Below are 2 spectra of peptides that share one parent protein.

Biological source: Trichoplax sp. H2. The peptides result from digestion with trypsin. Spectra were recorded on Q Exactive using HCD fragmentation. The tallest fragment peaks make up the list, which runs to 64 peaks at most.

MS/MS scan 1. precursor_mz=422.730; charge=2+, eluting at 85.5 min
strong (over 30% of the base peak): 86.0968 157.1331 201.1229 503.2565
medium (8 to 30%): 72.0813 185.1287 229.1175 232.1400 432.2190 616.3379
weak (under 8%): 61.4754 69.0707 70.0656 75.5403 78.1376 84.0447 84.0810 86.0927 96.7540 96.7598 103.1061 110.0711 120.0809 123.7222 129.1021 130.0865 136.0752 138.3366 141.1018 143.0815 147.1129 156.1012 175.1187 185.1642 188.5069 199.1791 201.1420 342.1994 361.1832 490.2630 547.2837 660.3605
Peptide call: DIIAAEGR
Posterior probability: 0.99
Close rivals: none
Peaks accounted for: 175.12 [y1]; 232.14 [y2]; 361.18 [y3]; 432.22 [y4]; 503.26 [y5]; 616.34 [y6]; 229.12 [b2]; 342.20 [b3]; 201.12 [a2]; 143.08 [internal AA]; 157.13 [internal IA-CO]; 185.13 [internal IA]; 84.04 [E-H2O immonium]; 86.10 [L/I immonium]

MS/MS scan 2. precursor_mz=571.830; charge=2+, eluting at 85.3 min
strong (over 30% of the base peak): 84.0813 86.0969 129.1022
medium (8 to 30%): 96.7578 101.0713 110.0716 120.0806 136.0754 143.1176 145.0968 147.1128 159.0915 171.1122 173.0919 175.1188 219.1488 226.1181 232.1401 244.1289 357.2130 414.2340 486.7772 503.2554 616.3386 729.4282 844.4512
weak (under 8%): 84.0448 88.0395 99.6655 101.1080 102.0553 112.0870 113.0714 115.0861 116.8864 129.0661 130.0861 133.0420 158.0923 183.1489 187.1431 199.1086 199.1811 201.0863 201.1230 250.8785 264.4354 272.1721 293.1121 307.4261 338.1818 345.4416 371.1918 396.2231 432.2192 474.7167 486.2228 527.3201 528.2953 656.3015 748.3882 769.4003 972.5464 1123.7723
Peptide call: AVKDIIAAEGR
Posterior probability: 0.99
Close rivals: none
Peaks accounted for: 175.12 [y1]; 232.14 [y2]; 432.22 [y4]; 503.26 [y5]; 616.34 [y6]; 729.43 [y7]; 844.45 [y8]; 972.55 [y9]; 486.78 [y9++]; 171.11 [b2]; 414.23 [b4]; 527.32 [b5]; 158.09 [y1-NH3]; 396.22 [b4-H2O]; 143.12 [a2]; 173.09 [internal AE-CO]; 201.09 [internal AE]; 244.13 [internal KD]; 357.21 [internal KDI]; 84.04 [E-H2O immonium]; 84.08 [K-NH3 immonium]; 86.10 [L/I immonium]; 88.04 [D immonium]; 101.11 [K immonium]; 102.06 [E immonium]; 112.09 [R-NH3 immonium]

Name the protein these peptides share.
Retinol dehydrogenase 8 (TRIADDRAFT_63470, B3RJC7, Trichoplax adhaerens).

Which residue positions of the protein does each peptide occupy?
AVKDIIAAEGR (71-81), DIIAAEGR (74-81).

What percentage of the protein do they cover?
The protein has 292 residues and they cover 11 of them (4%).